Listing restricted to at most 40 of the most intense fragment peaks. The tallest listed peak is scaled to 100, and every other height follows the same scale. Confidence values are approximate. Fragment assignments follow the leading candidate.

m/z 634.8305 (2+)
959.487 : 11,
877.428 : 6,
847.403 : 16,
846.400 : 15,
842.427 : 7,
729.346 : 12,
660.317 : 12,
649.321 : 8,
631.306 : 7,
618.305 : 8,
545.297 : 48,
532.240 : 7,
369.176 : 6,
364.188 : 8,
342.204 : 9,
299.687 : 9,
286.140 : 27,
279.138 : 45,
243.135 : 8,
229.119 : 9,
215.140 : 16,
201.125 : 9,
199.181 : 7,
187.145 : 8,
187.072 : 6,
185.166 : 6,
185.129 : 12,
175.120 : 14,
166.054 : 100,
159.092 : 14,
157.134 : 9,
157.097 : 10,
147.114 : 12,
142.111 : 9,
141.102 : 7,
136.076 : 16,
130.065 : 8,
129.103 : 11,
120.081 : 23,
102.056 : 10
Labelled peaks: 166.054: y1 +M(ox) | 279.138: y2 +L | 157.097: b2 +VG | 286.140: b3 +E | 649.321: b6 +VTY | 877.428: b8 +VE | 215.140: y2-CH4SO | 631.306: b6-H2O | 129.103: a2 | 342.204: int. VEL | 364.188: int. VTY | 102.056: imm E | 136.076: imm Y
Ranked matches:
1. VGEVTYVELLM(ox): 99%
Modified residues: oxidation on M11
Chemical formula: C57H93N11O19S
Theoretical neutral mass: 1267.6370 Da
Precursor mass error: +7.4 ppm
Bonds covered: 6 of 10
Neutral mass: 1267.646 Da

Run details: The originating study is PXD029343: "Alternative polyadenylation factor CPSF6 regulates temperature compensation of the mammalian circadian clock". In terms of species, the sample is from Homo sapiens. The sample: strain: U-2 OS; material: cells. Digestion protease: trypsin. MS instrument: Q Exactive HF | fragmentation: HCD.